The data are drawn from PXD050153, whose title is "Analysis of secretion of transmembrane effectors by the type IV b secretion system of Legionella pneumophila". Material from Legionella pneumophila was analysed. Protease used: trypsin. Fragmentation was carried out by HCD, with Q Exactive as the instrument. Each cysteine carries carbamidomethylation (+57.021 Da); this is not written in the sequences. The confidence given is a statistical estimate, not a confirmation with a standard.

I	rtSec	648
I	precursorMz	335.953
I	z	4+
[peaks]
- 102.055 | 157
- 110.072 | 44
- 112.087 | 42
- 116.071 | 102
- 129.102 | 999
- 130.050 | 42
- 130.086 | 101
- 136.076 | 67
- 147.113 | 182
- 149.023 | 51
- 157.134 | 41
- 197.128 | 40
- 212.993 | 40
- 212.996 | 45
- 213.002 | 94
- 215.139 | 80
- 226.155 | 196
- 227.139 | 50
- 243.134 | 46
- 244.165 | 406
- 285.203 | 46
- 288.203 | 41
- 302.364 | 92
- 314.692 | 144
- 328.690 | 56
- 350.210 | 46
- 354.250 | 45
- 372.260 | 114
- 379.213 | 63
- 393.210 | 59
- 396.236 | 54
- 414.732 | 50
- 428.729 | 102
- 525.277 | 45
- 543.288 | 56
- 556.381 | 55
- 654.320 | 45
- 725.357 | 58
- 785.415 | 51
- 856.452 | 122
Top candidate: RKEELEALKPK 99%
Chemical formula: C59H105N17O18; Calculated monoisotopic mass: 1339.7823 Da; Bonds covered: 8 of 10; Stretches of unproven order: R1-K2
Fragment annotation: 147.11 y1 | 244.17 y2 | 372.26 y3 | 556.38 y5 | 285.20 b2 | 543.29 b4 | 328.69 b5++ | 785.42 b6 | 393.21 b6++ | 856.45 b7 | 428.73 b7++ | 129.10 y1-H2O | 130.09 y1-NH3 | 226.16 y2-H2O | 227.14 y2-NH3 | 354.25 y3-H2O | 396.24 b3-H2O | 525.28 b4-H2O | 102.06 immonium E | 112.09 immonium R-NH3